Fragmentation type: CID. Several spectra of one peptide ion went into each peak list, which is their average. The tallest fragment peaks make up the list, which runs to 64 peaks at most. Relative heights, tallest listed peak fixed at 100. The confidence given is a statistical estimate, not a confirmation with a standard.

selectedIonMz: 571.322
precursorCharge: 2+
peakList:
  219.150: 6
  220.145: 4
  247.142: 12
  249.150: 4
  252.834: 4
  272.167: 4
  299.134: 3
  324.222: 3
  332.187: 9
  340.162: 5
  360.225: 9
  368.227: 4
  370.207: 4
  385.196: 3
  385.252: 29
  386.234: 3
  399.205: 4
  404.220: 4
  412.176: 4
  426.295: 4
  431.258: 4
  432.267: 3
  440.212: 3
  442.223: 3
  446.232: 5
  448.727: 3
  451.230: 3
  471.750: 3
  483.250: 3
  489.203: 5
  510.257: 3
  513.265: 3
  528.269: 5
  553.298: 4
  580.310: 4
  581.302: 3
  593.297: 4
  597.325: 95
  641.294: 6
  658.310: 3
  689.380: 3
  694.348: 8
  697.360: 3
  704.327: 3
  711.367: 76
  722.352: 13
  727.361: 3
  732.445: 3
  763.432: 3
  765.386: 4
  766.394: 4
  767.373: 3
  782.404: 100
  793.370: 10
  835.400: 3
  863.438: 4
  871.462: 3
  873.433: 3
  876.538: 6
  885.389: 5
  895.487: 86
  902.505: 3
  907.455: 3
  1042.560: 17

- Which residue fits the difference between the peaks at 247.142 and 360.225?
  Delta = 113.083; match: leucine or isoleucine (L/I) (residue mass 113.084).

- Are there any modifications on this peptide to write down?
  Negative.

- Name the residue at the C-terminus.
  The residue is arginine (R).

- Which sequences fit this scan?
    VFLANPDLPR	0.99

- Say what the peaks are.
  272.167 → y2
385.252 → y3
597.325 → y5
711.367 → y6
782.404 → y7
895.487 → y8
1042.560 → y9
247.142 → b2
360.225 → b3
431.258 → b4
368.227 → y3-NH3
483.250 → y4-NH3
580.310 → y5-NH3
694.348 → y6-NH3
765.386 → y7-NH3
513.265 → y9-NH3^2
528.269 → b5-NH3
219.150 → a2
332.187 → int(FLA)
440.212 → int(NPDL)
446.232 → int(FLAN)

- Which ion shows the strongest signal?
  m/z 782.404 is due to y7, that is, the last 7 residues (ANPDLPR), charge 1+.

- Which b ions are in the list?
  b2, b3 and b4.

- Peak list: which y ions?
  y2, y3, y5, y6, y7, y8 and y9.